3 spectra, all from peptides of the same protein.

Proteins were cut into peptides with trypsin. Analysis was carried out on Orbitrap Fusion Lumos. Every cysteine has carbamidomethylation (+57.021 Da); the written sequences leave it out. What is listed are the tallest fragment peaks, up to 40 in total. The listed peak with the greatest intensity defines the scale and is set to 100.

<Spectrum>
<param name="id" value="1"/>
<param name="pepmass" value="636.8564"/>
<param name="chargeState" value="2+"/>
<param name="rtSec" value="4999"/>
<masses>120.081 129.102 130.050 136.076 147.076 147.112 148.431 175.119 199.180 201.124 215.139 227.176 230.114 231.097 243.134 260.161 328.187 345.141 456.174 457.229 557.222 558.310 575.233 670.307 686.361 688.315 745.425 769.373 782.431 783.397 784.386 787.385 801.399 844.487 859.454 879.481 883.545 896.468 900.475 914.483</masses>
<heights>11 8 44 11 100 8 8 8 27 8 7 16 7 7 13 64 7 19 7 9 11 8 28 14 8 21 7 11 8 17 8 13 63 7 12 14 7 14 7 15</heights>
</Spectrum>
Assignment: IITETQDIVLQ
Reliability: very high, 99%
Not ruled out: none
Annotated peaks: 130.050: y1-NH3, 147.076: y1, 199.180: a2, 215.139: internal IT, 227.176: b2, 230.114: internal TQ, 231.097: internal TE, 243.134: y2-NH3, 260.161: y2, 328.187: internal DIV, 345.141: internal TQD, 558.310: b5, 801.399: b7, 896.468: b8-H2O, 914.483: b8

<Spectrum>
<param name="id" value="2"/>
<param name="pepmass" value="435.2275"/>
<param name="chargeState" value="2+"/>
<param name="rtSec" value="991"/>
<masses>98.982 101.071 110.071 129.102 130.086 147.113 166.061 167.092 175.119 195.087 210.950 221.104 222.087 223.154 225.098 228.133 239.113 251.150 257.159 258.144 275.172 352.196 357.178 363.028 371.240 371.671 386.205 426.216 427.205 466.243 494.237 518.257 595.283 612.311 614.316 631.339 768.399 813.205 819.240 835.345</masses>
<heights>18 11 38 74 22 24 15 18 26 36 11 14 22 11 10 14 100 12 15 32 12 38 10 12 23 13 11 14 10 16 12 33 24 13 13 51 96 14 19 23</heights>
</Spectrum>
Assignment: THINEQK
Reliability: very high, 99%
Not ruled out: none
Annotated peaks: 101.071: imm. Q, 110.071: imm. H, 129.102: y1-H2O, 130.086: y1-NH3, 147.113: y1, 221.104: b2-H2O, 223.154: internal HI-CO, 228.133: internal IN, 239.113: b2, 251.150: internal HI, 257.159: y2-H2O, 258.144: y2-NH3, 275.172: y2, 352.196: b3, 357.178: internal INE, 386.205: y3-H2O, 466.243: b4, 494.237: internal HINE, 518.257: y4, 595.283: b5, 614.316: y5-NH3, 631.339: y5, 768.399: y6

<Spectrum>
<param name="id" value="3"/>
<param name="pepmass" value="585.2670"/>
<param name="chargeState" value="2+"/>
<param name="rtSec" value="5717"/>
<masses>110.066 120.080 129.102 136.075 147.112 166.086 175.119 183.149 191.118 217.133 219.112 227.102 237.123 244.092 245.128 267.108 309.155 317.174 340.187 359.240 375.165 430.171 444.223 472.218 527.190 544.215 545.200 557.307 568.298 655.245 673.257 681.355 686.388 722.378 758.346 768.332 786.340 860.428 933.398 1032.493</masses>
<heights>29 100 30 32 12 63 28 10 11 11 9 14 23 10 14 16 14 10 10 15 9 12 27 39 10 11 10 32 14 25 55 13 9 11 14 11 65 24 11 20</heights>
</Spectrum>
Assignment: EHYDQLFAF
Reliability: very high, 99%
Not ruled out: none
Annotated peaks: 120.080: imm. F, 136.075: imm. Y, 166.086: y1, 219.112: y2-H2O, 237.123: y2, 244.092: internal DQ, 267.108: b2, 430.171: b3, 527.190: b4-H2O, 544.215: internal HYDQ, 545.200: b4, 655.245: b5-H2O, 673.257: b5, 758.346: a6, 768.332: b6-H2O, 786.340: b6

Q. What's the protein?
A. Uncharacterized protein (g.14810, A0A1B6EMM2, Cuerna arida).

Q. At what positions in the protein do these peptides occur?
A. IITETQDIVLQ (19-29), THINEQK (32-38), EHYDQLFAF (60-68).

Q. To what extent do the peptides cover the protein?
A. 12% of the sequence (27 out of 218 residues).